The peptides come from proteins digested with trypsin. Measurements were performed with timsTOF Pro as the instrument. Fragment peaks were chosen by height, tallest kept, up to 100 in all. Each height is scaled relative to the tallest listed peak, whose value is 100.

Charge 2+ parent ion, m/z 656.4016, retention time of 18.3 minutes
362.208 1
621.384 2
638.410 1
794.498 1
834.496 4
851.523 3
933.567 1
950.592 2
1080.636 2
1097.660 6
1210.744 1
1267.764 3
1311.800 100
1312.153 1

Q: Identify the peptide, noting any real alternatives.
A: TIFVGGVPRPLR - very high, 99%

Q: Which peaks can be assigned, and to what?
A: 638.410 (y(5)), 794.498 (y(7) +GV), 851.523 (y(8) +G), 950.592 (y(9) +V), 1097.660 (y(10) +F), 1210.744 (y(11) +I), 362.208 (b(3) +TIF), 621.384 (y(5)-NH3), 834.496 (y(8)-NH3), 933.567 (y(9)-NH3), 1080.636 (y(10)-NH3), 1311.800 (prec)

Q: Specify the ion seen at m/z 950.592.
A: Peak m/z 950.592 -> y(9): the last 9 residues (VGGVPRPLR), charge 1+.

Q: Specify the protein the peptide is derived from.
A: Cytoplasmic polyadenylation element-binding protein 2 (Cpeb2, Q812E0), residues 373 to 384; number of other genes with the same peptide: 2.

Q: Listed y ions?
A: y5, y7, y8, y9, y10 and y11.

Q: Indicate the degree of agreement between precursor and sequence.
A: Using the theoretical m/z of 656.3984, one obtains an error of +4.8 ppm.